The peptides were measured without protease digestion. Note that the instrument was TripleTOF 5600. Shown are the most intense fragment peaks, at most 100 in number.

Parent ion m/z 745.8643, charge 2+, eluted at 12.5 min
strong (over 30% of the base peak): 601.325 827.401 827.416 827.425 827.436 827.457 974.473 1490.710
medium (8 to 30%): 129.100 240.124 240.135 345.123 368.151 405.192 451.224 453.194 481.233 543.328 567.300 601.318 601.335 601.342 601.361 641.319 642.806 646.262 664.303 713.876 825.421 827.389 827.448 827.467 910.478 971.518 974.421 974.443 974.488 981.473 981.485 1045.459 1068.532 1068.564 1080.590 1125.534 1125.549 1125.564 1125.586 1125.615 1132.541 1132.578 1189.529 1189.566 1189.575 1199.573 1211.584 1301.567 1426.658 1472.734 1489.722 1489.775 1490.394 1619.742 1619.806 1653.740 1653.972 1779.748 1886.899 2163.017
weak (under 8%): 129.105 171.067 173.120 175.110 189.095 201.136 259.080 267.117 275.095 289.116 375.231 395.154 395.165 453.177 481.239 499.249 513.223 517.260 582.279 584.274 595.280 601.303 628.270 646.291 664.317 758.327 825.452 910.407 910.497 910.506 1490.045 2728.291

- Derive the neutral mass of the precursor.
  Computed: 1489.714 Da. Method: (m/z − 1.00728) × 2.

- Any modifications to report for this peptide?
  Yes, it has oxidation on M7.

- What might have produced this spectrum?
  TSLGSAM(ox)PEPESLR - secure, 99%

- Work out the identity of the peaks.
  [(375.231, "y3+"), (499.249, "b6-H2O+"), (517.260, "b6+"), (595.280, "y11++"), (601.335, "y5+"), (642.806, "y12-H2O++"), (646.291, "b7-H2O+"), (664.303, "b7+"), (827.425, "y7+"), (910.478, "y8-CH4SO+"), (974.473, "y8+"), (1068.532, "y10-CH4SO+"), (1125.564, "y11-CH4SO+"), (1132.541, "y10+"), (1189.566, "y11+"), (1490.710, "prec+")]

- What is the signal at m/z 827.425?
  The ion observed at m/z 827.425 is y7+. It represents the last 7 residues (PEPESLR), charge 1+.

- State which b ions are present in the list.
  b6 and b7.